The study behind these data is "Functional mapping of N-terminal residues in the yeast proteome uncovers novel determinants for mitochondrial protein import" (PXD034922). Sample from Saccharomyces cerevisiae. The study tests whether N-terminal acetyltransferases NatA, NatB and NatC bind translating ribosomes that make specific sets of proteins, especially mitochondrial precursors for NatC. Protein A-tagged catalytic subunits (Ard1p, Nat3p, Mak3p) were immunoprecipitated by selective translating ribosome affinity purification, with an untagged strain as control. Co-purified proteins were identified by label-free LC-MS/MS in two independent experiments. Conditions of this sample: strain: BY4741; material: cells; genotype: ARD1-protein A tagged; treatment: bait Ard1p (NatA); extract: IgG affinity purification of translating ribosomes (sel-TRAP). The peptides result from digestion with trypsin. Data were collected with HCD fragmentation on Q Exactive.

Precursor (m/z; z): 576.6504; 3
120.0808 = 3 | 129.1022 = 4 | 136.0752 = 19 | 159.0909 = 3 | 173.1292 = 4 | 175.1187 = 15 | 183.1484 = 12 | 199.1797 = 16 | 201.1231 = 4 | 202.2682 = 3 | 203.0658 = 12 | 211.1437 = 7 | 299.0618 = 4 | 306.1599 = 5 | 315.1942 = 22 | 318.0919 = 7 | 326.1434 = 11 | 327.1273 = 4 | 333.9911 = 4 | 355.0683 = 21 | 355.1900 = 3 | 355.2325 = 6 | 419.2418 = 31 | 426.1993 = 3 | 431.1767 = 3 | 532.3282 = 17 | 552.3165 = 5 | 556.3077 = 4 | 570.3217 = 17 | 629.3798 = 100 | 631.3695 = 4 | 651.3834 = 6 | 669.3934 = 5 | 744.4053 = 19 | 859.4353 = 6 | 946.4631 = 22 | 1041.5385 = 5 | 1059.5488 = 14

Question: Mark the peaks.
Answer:
* 173.1292 = TV-CO internal
* 175.1187 = y1+
* 183.1484 = PI-CO internal
* 199.1797 = a2+
* 201.1231 = TV internal
* 203.0658 = SD internal
* 211.1437 = PI internal
* 306.1599 = y2+
* 315.1942 = y5++
* 318.0919 = SDD internal
* 355.2325 = b3+
* 419.2418 = y3+
* 431.1767 = LSDD internal
* 532.3282 = y4+
* 552.3165 = b5-H2O+
* 570.3217 = b5+
* 629.3798 = y5+
* 651.3834 = b6-H2O+
* 669.3934 = b6+
* 744.4053 = y6+
* 859.4353 = y7+
* 946.4631 = y8+
* 1041.5385 = y9-H2O+
* 1059.5488 = y9+

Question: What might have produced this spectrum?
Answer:
  LIQNTVLSDDPILMR, probability 99%

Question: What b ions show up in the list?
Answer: b3, b5 and b6.

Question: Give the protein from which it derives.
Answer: General negative regulator of transcription subunit 1 (CDC39, P25655), residues 1513 to 1527.

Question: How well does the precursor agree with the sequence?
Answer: Calculation gives m/z 576.6502, hence an error of +0.4 ppm.